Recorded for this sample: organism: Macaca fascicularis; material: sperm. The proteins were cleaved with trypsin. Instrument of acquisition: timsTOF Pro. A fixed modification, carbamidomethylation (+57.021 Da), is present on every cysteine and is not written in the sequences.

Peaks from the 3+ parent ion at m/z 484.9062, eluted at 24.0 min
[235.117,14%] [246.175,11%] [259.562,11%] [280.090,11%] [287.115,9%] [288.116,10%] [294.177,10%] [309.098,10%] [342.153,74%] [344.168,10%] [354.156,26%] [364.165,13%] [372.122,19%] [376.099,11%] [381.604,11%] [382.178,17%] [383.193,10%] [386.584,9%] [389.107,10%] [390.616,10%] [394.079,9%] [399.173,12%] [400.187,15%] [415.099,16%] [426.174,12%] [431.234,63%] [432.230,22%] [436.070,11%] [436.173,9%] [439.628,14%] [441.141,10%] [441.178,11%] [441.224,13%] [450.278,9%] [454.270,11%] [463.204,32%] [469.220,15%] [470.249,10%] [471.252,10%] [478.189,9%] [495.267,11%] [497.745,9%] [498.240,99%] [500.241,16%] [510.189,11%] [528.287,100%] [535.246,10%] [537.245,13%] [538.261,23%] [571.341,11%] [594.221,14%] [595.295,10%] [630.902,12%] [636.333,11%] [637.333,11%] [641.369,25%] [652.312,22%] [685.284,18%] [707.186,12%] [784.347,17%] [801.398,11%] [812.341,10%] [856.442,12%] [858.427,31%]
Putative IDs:
1) GHFVGPGCLPHFK (firm)
Modified residues: only the fixed ones
Calculated monoisotopic mass: 1451.7132 Da
Precursor error: -11.3 ppm
Share of listed intensity explained: 46%
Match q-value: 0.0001
Measured neutral mass: 1451.697 Da
Cleavage: one end was not made by the enzyme
Annotated peaks: y2 +FK at 294.18, y3 +H at 431.23, y4 +P at 528.29, y5 +L at 641.37, y6 +C at 801.40, y7 +G at 858.43, b3 +GHF at 342.15, b4 +V at 441.22, b5 +G at 498.24, b6 +P at 595.30, b7 +G at 652.31, b8 +C at 812.34, a5 at 470.25, a8 at 784.35, PH internal at 235.12, LPHF internal at 495.27